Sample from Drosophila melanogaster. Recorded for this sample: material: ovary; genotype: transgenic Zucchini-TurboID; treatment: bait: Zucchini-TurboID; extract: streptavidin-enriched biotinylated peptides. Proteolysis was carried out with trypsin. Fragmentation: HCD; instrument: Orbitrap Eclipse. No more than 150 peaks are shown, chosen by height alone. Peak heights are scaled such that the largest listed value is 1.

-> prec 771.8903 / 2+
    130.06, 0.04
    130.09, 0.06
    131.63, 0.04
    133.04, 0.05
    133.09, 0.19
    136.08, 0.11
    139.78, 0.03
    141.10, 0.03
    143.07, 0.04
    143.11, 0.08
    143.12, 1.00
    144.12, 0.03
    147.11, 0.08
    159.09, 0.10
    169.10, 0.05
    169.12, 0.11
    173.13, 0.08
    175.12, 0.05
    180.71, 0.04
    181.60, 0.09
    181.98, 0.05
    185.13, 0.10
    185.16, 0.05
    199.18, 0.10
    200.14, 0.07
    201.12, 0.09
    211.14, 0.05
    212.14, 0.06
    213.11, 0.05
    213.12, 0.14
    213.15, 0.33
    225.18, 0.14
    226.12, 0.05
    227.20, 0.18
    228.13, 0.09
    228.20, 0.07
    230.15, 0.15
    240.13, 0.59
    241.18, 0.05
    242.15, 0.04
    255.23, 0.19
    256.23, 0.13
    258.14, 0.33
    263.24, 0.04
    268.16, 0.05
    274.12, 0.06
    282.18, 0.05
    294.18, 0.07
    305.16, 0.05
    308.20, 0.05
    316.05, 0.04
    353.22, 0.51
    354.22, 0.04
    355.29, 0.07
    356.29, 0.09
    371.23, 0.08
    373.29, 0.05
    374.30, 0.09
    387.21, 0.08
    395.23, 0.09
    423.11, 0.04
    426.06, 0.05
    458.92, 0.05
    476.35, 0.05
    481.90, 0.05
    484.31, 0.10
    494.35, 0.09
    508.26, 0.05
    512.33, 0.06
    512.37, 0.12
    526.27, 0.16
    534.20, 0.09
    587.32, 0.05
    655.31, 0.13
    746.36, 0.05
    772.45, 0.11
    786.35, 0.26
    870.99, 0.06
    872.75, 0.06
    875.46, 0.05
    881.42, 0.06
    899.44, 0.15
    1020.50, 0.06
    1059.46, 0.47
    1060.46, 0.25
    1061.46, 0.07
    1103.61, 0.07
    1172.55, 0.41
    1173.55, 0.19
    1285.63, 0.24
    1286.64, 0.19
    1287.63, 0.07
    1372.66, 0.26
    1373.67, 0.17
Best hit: [+57.0215]-ISLLC[+57.0215]LMEMTFK
Probability: 85%
Elemental formula: C68H115N15O19S3; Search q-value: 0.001; Species: Drosophila melanogaster; Observed mass: 1541.766 Da; Order taken from the database: none
Peak labels: y1-NH3 = 130.09; imm(C(cam)) = 133.04; a1 = 143.12; a1 M+1 = 144.12; y1 = 147.11; internal SL-CO = 173.13; internal SL = 201.12; a2 = 230.15; b2-H2O = 240.13; b2 = 258.14; internal LC[+57.0215] = 274.12; y2 = 294.18; b3-H2O = 353.22; b3-H2O M+1 = 354.22; b3 = 371.23; internal LLC[+57.0215] = 387.21; y3 = 395.23; b4 = 484.31; y4-H2O = 508.26; y4 = 526.27; internal C[+57.0215]LME = 534.20; y5 = 655.31; y6 = 786.35; y7-H2O = 881.42; y7 = 899.44; y8 = 1059.46; y8 M+1 = 1060.46; y8 M+2 = 1061.46; y9 = 1172.55; y9 M+1 = 1173.55; y10 = 1285.63; y10 M+1 = 1286.64; y10 M+2 = 1287.63; y11 = 1372.66; y11 M+1 = 1373.67